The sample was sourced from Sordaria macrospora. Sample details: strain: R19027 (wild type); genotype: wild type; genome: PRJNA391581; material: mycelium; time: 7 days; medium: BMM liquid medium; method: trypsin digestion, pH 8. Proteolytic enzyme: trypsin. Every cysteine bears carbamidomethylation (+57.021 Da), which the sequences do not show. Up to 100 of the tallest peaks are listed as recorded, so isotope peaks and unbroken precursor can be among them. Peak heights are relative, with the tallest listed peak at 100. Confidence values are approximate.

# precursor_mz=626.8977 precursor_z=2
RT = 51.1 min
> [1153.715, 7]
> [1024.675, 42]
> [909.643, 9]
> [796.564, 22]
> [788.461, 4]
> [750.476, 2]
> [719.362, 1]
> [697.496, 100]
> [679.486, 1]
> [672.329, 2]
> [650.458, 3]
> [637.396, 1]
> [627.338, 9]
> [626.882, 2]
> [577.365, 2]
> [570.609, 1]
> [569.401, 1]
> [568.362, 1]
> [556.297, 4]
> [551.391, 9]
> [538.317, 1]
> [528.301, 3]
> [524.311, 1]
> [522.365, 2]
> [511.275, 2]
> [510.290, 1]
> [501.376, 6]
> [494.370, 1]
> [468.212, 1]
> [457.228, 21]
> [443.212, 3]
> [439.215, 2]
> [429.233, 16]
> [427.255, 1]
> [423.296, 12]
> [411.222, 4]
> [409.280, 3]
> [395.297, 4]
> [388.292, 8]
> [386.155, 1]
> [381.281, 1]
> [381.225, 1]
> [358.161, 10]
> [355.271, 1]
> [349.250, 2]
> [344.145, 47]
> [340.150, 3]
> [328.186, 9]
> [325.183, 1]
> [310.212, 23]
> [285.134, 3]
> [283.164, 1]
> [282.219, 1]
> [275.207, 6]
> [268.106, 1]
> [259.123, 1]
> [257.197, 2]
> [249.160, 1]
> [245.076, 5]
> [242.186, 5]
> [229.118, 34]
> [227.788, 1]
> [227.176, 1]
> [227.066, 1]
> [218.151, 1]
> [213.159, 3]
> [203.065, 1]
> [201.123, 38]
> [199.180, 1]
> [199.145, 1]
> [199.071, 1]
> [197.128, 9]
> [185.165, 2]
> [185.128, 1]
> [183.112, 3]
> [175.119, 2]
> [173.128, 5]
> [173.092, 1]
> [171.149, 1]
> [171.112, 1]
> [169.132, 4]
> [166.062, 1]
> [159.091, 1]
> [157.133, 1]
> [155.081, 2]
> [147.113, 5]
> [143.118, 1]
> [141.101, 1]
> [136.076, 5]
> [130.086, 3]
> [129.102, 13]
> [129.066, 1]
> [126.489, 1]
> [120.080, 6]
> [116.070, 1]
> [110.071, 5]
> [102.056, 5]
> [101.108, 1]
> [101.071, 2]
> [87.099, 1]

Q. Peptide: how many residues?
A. 11 residues long.

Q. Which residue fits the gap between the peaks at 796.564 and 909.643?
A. Difference 113.079, in line with leucine or isoleucine (L/I) (residue mass 113.084).

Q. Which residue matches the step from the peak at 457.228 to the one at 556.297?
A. gap=99.069; residue=valine (V); residue mass=99.068

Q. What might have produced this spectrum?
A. VEDLVPVILKK (0.99)

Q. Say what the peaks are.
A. 101.108 immonium K; 102.056 immonium E; 129.102 y1-H2O; 130.086 y1-NH3; 147.113 y1; 169.132 int VP-CO; 185.165 int LV-CO; 197.128 int VP; 199.180 int IL-CO; 201.123 a2; 213.159 int LV; 227.066 int ED-H2O; 227.176 int IL; 229.118 b2; 242.186 int LK; 245.076 int ED; 257.197 y2-H2O; 275.207 y2; 310.212 int LVP; 328.186 int DLV; 340.150 int EDL-H2O; 344.145 b3; 349.250 y6++; 355.271 int ILK; 358.161 int EDL; 388.292 y3; 409.280 int LVPV; 423.296 int PVIL; 429.233 a4; 439.215 b4-H2O; 457.228 b4; 501.376 y4; 528.301 a5; 551.391 int PVILK; 556.297 b5; 568.362 y10-H2O++; 577.365 y10++; 697.496 y6; 796.564 y7; 909.643 y8; 1024.675 y9; 1153.715 y10